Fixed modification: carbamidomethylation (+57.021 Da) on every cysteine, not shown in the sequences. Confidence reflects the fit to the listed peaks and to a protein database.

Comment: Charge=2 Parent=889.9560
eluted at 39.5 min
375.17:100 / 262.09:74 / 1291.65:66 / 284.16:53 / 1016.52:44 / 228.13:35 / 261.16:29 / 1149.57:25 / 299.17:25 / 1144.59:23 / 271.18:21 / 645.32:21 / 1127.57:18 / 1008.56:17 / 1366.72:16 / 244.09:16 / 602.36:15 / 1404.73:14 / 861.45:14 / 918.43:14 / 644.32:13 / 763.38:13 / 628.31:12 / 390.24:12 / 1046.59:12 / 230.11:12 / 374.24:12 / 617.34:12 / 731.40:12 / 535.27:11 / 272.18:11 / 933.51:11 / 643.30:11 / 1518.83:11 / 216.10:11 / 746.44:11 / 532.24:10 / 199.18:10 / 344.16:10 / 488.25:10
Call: TCLIFQGDIEDIINK - very strong, 99%
Formula: C78H127N19O26S
Matched intensity: 53%
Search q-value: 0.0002
Peaks accounted for: b3 375.17 | b2 262.09 | y11 1291.65 | y9 1016.52 | IN internal 228.13 | y2 261.16 | y10 1144.59 | y10-NH3 1127.57 | y5 602.36 | y12 1404.73 | b6 763.38 | y3 374.24 | y6 731.40 | b4 488.25

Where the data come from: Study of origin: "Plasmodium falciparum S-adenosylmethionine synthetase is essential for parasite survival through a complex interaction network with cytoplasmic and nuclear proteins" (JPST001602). Sample details: organism: Plasmodium falciparum; strain: NF54; extract: streptavidin pull-down of biotinylated proteins; method: nanoLC-MS/MS Orbitrap Exploris 480 DDA positive mode. Protein cleavage by trypsin. Acquired with HCD fragmentation.